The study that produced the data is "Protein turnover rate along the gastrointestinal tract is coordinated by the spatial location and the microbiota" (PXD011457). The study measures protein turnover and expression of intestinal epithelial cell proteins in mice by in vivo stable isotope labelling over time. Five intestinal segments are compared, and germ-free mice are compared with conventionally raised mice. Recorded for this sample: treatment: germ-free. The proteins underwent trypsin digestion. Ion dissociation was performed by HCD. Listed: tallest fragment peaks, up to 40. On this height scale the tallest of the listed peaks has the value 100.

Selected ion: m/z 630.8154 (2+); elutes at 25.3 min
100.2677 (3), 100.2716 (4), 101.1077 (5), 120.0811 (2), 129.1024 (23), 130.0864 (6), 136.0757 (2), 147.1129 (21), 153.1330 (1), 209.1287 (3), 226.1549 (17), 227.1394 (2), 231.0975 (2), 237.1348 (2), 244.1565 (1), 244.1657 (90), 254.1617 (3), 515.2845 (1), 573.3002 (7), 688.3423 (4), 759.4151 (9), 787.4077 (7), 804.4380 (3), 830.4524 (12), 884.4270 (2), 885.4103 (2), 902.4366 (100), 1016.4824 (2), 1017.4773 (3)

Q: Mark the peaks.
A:
147.1129	y1+
244.1657	y2+
515.2845	y5+
573.3002	y10++
902.4366	b8+
129.1024	y1-H2O+
130.0864	y1-NH3+
226.1549	y2-H2O+
227.1394	y2-NH3+
884.4270	b8-H2O+
885.4103	b8-NH3+
254.1617	int. PR
688.3423	int. PRTFEG
101.1077	immonium K
120.0811	immonium F

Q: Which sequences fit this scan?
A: DPRTFEGVDPK - high